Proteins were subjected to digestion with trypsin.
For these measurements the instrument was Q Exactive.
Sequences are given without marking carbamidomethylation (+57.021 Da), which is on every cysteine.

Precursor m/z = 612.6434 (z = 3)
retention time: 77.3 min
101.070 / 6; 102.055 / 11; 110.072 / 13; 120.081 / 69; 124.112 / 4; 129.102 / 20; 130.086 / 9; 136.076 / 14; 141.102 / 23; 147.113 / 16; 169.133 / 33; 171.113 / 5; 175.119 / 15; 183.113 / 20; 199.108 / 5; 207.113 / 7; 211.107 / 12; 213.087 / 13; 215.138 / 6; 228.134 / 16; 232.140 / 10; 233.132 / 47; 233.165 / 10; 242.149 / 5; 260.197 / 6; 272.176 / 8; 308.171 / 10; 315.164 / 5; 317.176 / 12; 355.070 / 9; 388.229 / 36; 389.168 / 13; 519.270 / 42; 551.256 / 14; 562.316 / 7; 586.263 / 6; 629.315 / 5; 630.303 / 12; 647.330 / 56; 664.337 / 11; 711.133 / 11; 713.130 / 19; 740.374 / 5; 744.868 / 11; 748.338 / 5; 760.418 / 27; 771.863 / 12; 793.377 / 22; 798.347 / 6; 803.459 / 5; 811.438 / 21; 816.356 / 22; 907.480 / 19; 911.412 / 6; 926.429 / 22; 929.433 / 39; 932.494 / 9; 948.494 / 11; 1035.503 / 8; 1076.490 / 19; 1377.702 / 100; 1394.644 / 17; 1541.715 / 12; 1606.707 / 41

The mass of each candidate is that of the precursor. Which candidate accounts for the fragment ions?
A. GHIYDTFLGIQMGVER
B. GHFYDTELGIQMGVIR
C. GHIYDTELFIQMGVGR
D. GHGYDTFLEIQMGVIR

Option: C; peptide: GHIYDTELFIQMGVGR.

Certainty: secure, 98%
Ions assigned: 120.081 = F immonium, 647.330 = y6, 519.270 = y5, 929.433 = b8, 388.229 = y4, 760.418 = y7, 816.356 = b7, 1076.490 = b9, 907.480 = y8, 175.119 = y1, 136.076 = Y immonium, 110.072 = H immonium, 630.303 = y6-NH3, 102.055 = E immonium, 232.140 = y2, 308.171 = b3, 911.412 = b8-H2O, 798.347 = b7-H2O, 101.070 = Q immonium, 586.263 = b5